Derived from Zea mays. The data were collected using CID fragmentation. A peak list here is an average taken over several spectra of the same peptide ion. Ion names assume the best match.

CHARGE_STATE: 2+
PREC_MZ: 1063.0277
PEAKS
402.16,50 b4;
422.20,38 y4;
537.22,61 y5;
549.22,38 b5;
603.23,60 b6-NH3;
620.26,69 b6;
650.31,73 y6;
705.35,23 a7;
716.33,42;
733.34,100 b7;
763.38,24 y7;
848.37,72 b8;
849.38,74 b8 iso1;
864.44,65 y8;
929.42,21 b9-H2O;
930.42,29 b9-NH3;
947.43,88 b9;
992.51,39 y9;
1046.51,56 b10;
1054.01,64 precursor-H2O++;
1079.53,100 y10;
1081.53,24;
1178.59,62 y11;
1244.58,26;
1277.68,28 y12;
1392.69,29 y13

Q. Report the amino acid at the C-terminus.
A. K, that is, lysine.

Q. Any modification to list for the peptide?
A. No.

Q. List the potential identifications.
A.
- NGTEFALDVVSQTLLDMGSK (0.99)

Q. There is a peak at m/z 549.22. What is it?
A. At m/z 549.22 the ion is b5, which denotes the first 5 residues (NGTEF), charge 1+.

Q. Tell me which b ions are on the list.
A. b4, b5, b6, b7, b8, b9 and b10.